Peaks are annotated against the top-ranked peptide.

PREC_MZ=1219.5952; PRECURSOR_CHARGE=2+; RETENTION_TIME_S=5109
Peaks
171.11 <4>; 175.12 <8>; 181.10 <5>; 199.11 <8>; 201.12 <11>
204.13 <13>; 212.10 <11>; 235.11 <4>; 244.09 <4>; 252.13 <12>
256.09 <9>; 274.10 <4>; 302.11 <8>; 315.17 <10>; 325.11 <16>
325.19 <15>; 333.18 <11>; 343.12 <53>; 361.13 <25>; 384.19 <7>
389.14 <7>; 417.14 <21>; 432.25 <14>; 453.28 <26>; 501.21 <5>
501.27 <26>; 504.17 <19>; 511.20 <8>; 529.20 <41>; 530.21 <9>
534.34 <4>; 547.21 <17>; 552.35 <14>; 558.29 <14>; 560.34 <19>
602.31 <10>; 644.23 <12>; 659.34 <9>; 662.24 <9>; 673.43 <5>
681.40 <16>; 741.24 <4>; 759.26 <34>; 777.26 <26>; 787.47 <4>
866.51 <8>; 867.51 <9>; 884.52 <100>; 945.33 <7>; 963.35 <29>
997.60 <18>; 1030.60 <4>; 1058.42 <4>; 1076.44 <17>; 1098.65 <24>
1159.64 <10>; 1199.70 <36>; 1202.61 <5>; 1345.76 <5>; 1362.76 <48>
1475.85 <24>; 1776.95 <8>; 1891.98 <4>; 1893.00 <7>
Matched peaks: 204.13 (y2) | 212.10 (int PN) | 256.09 (b3-H2O) | 274.10 (b3) | 302.11 (int WD) | 315.17 (y3-H2O) | 325.19 (int LPN) | 333.18 (y3) | 343.12 (b4-H2O) | 361.13 (b4) | 389.14 (int SWD) | 417.14 (int WDD) | 432.25 (y4) | 453.28 (int PNLK) | 504.17 (int SWDD) | 529.20 (b5-H2O) | 547.21 (b5) | 552.35 (int PNLKV) | 560.34 (y5) | 644.23 (b6-H2O) | 662.24 (b6) | 673.43 (y6) | 681.40 (int PNLKVE) | 759.26 (b7-H2O) | 777.26 (b7) | 787.47 (y7) | 866.51 (y8-H2O) | 884.52 (y8) | 945.33 (b8-H2O) | 963.35 (b8) | 997.60 (y9) | 1058.42 (b9-H2O) | 1076.44 (b9) | 1098.65 (y10) | 1199.70 (y11) | 1362.76 (y12) | 1475.85 (y13) | 1776.95 (y15) | 1891.98 (y16)
Proposed peptide: (+27.99)-SGTSWDDWLYTTLPNLKVEGK (confidence 85%); something else (confidence 15%)
Elemental formula: C111H164N26O36; Calculated mass: 2437.1802 Da; Bonds covered: 17 of 20; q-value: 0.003; Protein match: Flavodoxin-like domain-containing protein (PTTT1_LOCUS35102, A0A8J9X989); Position in protein: 99-119; Precursor neutral mass: 2437.176 Da; Residues the ladder does not order: S1-T3, G20-K21

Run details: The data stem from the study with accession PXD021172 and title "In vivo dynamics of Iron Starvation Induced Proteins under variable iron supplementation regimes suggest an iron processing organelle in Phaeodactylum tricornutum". The sample originates from Phaeodactylum tricornutum. Cells grown in Mf medium, then 3 days iron-deficient ± 1 µM Ga(III)-DFCH; sonication with digitonin, acetone precipitation, trypsin digestion, ZipTip desalting; nanoLC C18 50 cm, 2 h gradient, Q Exactive Plus, HCD Top20 DDA. Experimental condition: material: cells. The enzyme used for digestion was trypsin. Measurements were performed with Q Exactive Plus as the instrument.